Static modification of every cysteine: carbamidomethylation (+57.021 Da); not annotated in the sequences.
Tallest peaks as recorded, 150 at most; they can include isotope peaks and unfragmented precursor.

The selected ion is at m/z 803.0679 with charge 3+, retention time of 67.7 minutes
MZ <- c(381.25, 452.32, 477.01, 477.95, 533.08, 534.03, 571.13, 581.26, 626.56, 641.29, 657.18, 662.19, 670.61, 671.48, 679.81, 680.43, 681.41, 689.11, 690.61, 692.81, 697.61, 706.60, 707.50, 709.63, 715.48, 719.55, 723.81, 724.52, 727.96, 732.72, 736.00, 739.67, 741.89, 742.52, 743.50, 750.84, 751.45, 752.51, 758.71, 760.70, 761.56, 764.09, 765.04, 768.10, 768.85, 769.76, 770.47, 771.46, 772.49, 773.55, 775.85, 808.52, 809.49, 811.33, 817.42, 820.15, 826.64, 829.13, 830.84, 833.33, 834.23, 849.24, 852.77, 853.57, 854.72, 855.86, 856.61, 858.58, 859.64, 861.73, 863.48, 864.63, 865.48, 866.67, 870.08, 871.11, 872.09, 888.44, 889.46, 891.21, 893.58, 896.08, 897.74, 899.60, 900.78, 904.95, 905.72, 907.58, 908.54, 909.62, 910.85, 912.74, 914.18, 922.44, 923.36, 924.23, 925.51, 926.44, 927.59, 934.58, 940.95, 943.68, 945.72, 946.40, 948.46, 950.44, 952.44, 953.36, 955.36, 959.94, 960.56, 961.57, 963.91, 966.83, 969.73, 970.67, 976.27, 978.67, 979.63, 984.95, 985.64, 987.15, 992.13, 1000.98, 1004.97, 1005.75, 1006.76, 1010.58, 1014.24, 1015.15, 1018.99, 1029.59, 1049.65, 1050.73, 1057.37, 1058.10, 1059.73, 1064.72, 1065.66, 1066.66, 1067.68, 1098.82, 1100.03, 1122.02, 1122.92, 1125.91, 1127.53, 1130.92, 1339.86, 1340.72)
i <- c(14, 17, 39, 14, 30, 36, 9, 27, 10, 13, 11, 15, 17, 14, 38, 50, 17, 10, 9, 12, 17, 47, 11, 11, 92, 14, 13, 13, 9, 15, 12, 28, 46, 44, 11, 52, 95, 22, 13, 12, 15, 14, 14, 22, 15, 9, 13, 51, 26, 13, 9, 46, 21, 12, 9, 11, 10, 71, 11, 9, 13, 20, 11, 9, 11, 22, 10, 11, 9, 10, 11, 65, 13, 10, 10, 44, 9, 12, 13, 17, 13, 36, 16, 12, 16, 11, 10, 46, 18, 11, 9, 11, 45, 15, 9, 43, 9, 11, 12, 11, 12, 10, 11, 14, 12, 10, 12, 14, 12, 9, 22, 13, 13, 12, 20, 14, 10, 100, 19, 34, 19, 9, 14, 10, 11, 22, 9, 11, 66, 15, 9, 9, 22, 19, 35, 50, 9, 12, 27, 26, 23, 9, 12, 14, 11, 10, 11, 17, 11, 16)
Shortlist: {"RLTSLNCDPTEAAAVGAVEASFK": 0.99}
Mods: only the fixed ones
Calculated mass: 2406.1849 Da
Share of listed intensity explained: 32%
Backbone bonds with an ion: 10 of 22
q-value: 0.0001
Taxon: Gallus gallus
Precursor neutral mass: 2406.182 Da
Peak identities:
978.67: y10+ or b19++
751.45: y7+
715.48: b13++
829.13: b16++
1014.24: b20++
864.63: b17++
750.84: b14++
680.43: y6+
808.52: y8+
907.58: y9+
914.18: b18++
679.81: b12++
581.26: y5+
1049.65: y11+
752.51: y7+ 13C
960.56: b8+
809.49: y8+ 13C
908.54: y9+ 13C
452.32: y4+
681.41: y6+ 13C
381.25: y3+
724.52: y15++

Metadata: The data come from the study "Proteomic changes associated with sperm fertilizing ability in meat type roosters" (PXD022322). The sample was obtained from Gallus gallus. Recorded for this sample: material: spermatozoa. The peptides come from proteins digested with trypsin. MS used: LTQ Orbitrap Velos. Fragments were measured at unit resolution, so match them within 0.5 m/z.